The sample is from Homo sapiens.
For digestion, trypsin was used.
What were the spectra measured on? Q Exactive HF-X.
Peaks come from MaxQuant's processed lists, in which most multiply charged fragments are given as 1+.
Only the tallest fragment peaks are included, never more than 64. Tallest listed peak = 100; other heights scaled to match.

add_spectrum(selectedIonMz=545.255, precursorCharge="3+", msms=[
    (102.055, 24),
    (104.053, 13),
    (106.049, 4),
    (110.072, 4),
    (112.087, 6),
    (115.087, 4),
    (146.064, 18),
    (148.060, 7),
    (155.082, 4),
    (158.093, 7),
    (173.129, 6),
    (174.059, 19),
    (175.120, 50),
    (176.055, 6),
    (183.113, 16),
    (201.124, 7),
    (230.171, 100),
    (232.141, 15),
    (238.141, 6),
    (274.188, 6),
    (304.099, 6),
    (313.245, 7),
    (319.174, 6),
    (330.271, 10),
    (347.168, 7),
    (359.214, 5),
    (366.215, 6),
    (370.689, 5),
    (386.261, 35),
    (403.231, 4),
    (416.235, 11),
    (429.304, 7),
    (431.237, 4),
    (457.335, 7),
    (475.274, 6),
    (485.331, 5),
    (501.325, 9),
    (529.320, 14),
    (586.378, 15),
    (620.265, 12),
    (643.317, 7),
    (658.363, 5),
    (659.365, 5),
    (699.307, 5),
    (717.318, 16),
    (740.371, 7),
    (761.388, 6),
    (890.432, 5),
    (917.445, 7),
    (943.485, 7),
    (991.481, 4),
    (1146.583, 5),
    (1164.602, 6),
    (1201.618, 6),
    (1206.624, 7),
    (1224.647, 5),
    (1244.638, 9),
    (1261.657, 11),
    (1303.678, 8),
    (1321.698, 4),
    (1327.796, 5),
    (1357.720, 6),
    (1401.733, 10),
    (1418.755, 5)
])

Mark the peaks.
y1 +R (175.120), y2 +G (232.141), y3 +D (347.168), y6 +GTD (620.265), y7 +P (717.318), b1 +(+229.16)-E (359.214), b2 +G (416.235), b3 +I (529.320), b4 +E (658.363), b7 +SGD (917.445), y1-NH3 (158.093), y7-H2O (699.307), a3 (501.325), Imm-E (102.055), Imm-R-NH3 (112.087), cleaved tag (230.171)

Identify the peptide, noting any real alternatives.
(+229.16)-EGIESGDPGTDDGR
Conf.: very strong, 99%